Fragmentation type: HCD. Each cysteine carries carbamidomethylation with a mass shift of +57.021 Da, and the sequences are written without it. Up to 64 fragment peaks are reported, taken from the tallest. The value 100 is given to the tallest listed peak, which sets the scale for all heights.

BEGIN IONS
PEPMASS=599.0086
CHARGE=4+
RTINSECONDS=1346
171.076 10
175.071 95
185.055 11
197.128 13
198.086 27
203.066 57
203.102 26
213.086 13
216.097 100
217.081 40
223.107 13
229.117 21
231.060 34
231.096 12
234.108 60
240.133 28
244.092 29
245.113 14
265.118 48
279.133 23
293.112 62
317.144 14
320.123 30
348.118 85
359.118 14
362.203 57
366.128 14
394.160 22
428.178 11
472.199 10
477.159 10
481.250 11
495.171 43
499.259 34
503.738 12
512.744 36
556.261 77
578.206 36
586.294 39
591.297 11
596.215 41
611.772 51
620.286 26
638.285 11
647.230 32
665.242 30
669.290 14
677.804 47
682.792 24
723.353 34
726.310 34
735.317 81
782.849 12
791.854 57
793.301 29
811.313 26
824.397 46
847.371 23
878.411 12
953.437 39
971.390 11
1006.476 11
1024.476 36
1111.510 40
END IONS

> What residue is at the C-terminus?
Residue: serine (S).

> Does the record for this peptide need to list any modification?
Modifications to report: none.

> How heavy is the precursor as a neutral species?
A neutral mass of 2392.005 Da follows from (m/z − 1.00728) × 4.

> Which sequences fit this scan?
  DSYETSQLDDQSAETHSHKQS, very strong, 99%

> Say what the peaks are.
234.108: y(2), 362.203: y(3), 499.259: y(4), 586.294: y(5), 723.353: y(6), 824.397: y(7), 953.437: y(8), 1024.476: y(9), 512.744: y(9) 2+, 1111.510: y(10), 556.261: y(10) 2+, 620.286: y(11) 2+, 677.804: y(12) 2+, 735.317: y(13) 2+, 791.854: y(14) 2+, 203.066: b(2), 366.128: b(3), 495.171: b(4), 596.215: b(5), 811.313: b(7), 216.097: y(2)-H2O, 217.081: y(2)-NH3, 481.250: y(4)-H2O, 1006.476: y(9)-H2O, 503.738: y(9)-H2O 2+, 611.772: y(11)-NH3 2+, 669.290: y(12)-NH3 2+, 726.310: y(13)-H2O 2+, 782.849: y(14)-H2O 2+, 847.371: y(15)-NH3 2+, 185.055: b(2)-H2O, 348.118: b(3)-H2O, 477.159: b(4)-H2O, 578.206: b(5)-H2O, 665.242: b(6)-H2O, 793.301: b(7)-H2O, 175.071: a(2), 203.102: internal ET-CO, 213.086: internal ET-H2O, 229.117: internal LD, 231.060: internal DD, 231.096: internal ET, 244.092: internal DQ, 265.118: internal YE-CO, 293.112: internal YE, 317.144: internal TSQ, 359.118: internal DDQ, 394.160: internal YET, 472.199: internal QLDD

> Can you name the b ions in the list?
b2, b3, b4, b5 and b7.

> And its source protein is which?
Osteopontin (SPP1, P10451), residues 223 to 243.

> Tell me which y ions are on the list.
y2, y3, y4, y5, y6, y7, y8, y9, y10, y11, y12, y13 and y14.

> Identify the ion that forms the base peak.
The signal at m/z 216.097 corresponds to y(2)-H2O, namely the last 2 residues (QS), charge 1+ after loss of water.